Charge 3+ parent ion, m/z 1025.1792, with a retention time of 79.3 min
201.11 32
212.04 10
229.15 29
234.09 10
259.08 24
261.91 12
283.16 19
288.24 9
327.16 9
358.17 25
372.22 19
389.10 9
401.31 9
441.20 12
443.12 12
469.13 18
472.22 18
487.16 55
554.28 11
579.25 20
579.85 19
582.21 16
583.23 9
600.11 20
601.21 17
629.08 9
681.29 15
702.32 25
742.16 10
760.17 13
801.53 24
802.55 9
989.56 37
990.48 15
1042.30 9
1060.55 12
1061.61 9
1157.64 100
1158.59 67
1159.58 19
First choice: DIEELC[+57.0215]PNAWLVNFTNPAGMVTEALLR
Confidence: 99%
Molecular formula: C136H213N35O42S2; Precursor error: +3.5 ppm; Intensity explained: 70%; Stretches of unproven order: D1-I2, C6-A9, W10-N16, G19-M20, T22-E23, L26-R27
Matched peaks:
201.11 32 a2
212.04 10 unknown
229.15 29 b2
234.09 10 unknown
259.08 24 unknown
261.91 12 unknown
283.16 19 unknown
288.24 9 y2
327.16 9 unknown
358.17 25 b3
372.22 19 unknown
389.10 9 unknown
401.31 9 y3
441.20 12 unknown
443.12 12 unknown
469.13 18 b4-H2O
472.22 18 y4
487.16 55 b4
554.28 11 unknown
579.25 20 y11++
579.85 19 unknown
582.21 16 b5-H2O
583.23 9 unknown
600.11 20 b5
601.21 17 unknown
629.08 9 unknown
681.29 15 unknown
702.32 25 y6
742.16 10 unknown
760.17 13 b6 or y14++
801.53 24 y7
802.55 9 y7 iso1
989.56 37 y9
990.48 15 y9 iso1
1042.30 9 b9
1060.55 12 y10
1061.61 9 y10 iso1
1157.64 100 y11
1158.59 67 y11 iso1
1159.58 19 unknown

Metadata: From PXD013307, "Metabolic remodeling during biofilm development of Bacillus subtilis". Sample source (organism): Bacillus subtilis subsp. subtilis NCIB 3610 = ATCC 6051 = DSM 10. Sample conditions: strain: NCIB 3610; material: pellicle biofilm cells; time: 32 h. enzyme=trypsin. Method used for fragmentation: HCD. Fragment masses are of low resolution, good to about 0.5 m/z.